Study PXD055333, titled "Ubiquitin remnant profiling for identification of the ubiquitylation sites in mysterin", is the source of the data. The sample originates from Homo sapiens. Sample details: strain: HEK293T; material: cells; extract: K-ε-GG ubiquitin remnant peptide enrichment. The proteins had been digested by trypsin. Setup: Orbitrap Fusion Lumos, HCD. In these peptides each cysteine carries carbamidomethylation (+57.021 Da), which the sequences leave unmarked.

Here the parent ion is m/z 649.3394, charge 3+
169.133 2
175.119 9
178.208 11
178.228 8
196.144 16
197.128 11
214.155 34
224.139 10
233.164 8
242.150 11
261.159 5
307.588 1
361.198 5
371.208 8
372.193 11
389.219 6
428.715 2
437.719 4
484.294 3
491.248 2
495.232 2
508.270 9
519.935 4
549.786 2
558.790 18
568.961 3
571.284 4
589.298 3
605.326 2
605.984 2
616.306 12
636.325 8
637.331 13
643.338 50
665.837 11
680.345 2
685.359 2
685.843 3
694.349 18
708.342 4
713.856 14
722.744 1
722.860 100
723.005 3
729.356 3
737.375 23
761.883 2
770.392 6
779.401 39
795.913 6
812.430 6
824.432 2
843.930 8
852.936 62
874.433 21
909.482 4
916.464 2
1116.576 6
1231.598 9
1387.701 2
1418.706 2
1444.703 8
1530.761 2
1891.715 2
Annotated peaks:
m/z 175.119: y1
m/z 361.198: y2
m/z 508.270: y3
m/z 636.325: y4
m/z 737.375: y5
m/z 874.433: y6
m/z 437.719: y6++
m/z 1116.576: y7
m/z 558.790: y7++
m/z 1231.598: y8
m/z 616.306: y8++
m/z 665.837: y9++
m/z 1387.701: y10
m/z 694.349: y10++
m/z 1444.703: y11
m/z 722.860: y11++
m/z 779.401: y12++
m/z 519.935: y12+++
m/z 852.936: y13++
m/z 568.961: y13+++
m/z 909.482: y14++
m/z 242.150: b2
m/z 389.219: b3
m/z 605.326: b10++
m/z 428.715: y6-H2O++
m/z 549.786: y7-H2O++
m/z 685.843: y10-NH3++
m/z 713.856: y11-H2O++
m/z 770.392: y12-H2O++
m/z 843.930: y13-H2O++
m/z 224.139: b2-H2O
m/z 371.208: b3-H2O
m/z 372.193: b3-NH3
m/z 484.294: b4-H2O
m/z 812.430: b8-H2O
m/z 214.155: a2
m/z 643.338: parent-H2O+++
m/z 233.164: IF-CO internal
m/z 261.159: IF internal
m/z 495.232: DK[+114.0429]H internal
Best candidate: QIFLGGVDK[+114.0429]HTQFWR
Reliability: very strong
Alternatives: -
Mods: a diglycine remnant of ubiquitin on K9; Chemical formula: C90H132N26O23; Precursor error: +0.3 ppm; Matched intensity: 84%; Organism: Homo sapiens; Measured neutral mass: 1944.996 Da; Stretches of unproven order: none